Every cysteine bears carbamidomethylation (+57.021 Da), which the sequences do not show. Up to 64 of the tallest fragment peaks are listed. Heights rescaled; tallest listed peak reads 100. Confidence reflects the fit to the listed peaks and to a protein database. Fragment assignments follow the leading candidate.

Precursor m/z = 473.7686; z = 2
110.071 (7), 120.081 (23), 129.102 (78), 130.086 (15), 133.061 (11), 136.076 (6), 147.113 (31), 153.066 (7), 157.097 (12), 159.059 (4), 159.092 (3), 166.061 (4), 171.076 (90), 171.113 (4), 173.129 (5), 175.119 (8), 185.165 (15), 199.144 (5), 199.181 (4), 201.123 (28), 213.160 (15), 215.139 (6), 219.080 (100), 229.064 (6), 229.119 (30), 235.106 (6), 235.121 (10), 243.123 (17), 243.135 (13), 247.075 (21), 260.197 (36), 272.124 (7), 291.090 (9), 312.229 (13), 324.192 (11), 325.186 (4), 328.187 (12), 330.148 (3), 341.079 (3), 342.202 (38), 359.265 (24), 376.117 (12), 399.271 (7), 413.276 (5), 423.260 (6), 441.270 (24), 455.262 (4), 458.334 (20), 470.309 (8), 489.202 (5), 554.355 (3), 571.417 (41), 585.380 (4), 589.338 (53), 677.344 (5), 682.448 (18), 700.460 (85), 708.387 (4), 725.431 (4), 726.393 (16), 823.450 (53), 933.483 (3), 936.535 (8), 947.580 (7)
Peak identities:
  147.11 y1 +K
  260.20 y2 +I
  359.27 y3 +V
  458.33 y4 +V
  571.42 y5 +L
  700.46 y6 +E
  247.08 b2 +DM
  376.12 b3 +E
  489.20 b4 +L
  129.10 y1-H2O
  130.09 y1-NH3
  682.45 y6-H2O
  229.06 b2-H2O
  219.08 a2
  312.23 int. LVV
  324.19 int. ELV-H2O
  342.20 int. ELV
  441.27 int. ELVV
Top hit: DMELVVIK
ID confidence: 99%
Modified residues: none
Monoisotopic mass: 945.5205 Da
Intensity explained: 51%
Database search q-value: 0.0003
Observed mass: 945.523 Da

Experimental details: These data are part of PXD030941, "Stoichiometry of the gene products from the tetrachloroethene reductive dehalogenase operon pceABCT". Protein digestion was performed with trypsin. The spectra were recorded on Orbitrap Exploris 480.